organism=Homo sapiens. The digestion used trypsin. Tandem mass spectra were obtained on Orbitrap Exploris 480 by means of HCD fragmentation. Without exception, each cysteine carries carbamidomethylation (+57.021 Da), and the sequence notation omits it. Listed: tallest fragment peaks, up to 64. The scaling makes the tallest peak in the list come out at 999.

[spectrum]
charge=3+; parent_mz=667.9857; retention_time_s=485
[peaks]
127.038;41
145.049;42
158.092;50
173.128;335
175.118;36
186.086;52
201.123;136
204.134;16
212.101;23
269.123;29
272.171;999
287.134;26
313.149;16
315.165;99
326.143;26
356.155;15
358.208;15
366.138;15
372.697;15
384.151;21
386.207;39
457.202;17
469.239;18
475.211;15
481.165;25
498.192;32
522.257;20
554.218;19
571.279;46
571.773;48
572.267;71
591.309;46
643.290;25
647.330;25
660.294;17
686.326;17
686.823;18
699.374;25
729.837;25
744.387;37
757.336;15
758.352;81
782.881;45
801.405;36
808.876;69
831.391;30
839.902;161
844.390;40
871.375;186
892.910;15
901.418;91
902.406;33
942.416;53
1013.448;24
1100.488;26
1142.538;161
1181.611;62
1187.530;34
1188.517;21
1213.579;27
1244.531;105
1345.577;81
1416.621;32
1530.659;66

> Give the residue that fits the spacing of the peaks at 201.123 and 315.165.
For a gap of 114.042, the match is asparagine (N), with residue mass 114.043.

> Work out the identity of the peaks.
158.092: y1-NH3
173.128: a2
175.118: y1
186.086: NA internal
201.123: b2
269.123: NAT-H2O internal
272.171: y2
287.134: NAT internal
313.149: APGS internal
315.165: b3
457.202: y4-NH3
469.239: b5-H2O
571.279: y5
571.773: y11²⁺
572.267: PGSSDK internal
686.326: y14²⁺
686.823: y14²⁺ M+1
699.374: y6
729.837: y15²⁺
758.352: y16²⁺
808.876: y17²⁺
844.390: y18²⁺
892.910: y19-NH3²⁺
901.418: y19²⁺
1142.538: y11
1213.579: y12

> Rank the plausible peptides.
TVNATGSSAAPGSSDKPSDPR
Posterior probability: 0.99

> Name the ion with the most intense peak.
m/z 272.171 = y2; the last 2 residues (PR), charge 1+.

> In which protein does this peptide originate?
Zinc finger CCCH domain-containing protein 4 (ZC3H4, Q9UPT8), residues 1052 to 1072.

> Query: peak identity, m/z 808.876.
For m/z 808.876, the assignment is y17²⁺: the last 17 residues (TGSSAAPGSSDKPSDPR), charge 2+.

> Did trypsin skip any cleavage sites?
Missed sites: 0.